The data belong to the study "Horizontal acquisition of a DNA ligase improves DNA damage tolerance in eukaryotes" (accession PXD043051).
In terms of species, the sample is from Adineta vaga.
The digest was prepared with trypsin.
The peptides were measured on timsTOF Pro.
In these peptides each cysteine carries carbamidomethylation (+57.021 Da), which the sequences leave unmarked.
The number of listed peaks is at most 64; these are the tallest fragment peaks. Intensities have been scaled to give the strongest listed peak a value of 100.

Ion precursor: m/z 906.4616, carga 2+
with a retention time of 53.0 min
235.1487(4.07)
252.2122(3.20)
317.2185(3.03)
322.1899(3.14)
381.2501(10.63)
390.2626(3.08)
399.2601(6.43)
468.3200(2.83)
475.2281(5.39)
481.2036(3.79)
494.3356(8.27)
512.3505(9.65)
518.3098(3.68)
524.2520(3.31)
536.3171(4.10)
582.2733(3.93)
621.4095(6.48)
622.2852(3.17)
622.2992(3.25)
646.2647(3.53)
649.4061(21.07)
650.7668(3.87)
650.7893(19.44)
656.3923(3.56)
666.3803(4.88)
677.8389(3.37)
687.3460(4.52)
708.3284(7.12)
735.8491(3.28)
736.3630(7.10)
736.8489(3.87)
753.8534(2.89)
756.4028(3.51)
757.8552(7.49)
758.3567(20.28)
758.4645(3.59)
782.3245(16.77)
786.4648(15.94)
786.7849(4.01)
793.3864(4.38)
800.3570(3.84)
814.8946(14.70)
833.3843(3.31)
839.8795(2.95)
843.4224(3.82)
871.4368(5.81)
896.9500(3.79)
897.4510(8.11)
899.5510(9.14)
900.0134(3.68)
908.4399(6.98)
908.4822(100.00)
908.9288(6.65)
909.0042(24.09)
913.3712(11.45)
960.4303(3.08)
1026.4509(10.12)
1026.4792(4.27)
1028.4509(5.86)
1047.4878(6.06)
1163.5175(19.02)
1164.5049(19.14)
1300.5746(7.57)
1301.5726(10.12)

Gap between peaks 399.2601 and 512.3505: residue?
Gap of 113.0904 observed, consistent with residue mass 113.0841 for leucine or isoleucine (L/I).

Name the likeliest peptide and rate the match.
ALITIHHLMCFGNER
Probability correct: 99%

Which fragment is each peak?
b6: 649.4061
y10^2+: 650.7893
y9: 1163.5175
y6: 782.3245
b7: 786.4648
y7: 913.3712
b4-H2O: 381.2501
y8: 1026.4509
y10 isotope: 1301.5726
b5: 512.3505
b8: 899.5510
b5-H2O: 494.3356
p-H2O^2+: 897.4510
y10: 1300.5746
y12^2+: 757.8552
a6: 621.4095
b4: 399.2601
y4: 475.2281
y5: 622.2992

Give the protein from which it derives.
ENTH domain-containing protein (EDS130_LOCUS22338, A0A814SD60, Adineta ricciae), residues 80 to 94; the same sequence is also encoded elsewhere (other genes: 3).

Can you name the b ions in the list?
b4, b5, b6, b7 and b8.

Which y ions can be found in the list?
y4, y5, y6, y7, y8, y9, y10 and y12.

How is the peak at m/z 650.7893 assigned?
At m/z 650.7893 the ion is y10^2+, which denotes the last 10 residues (HHLMCFGNER), charge 2+.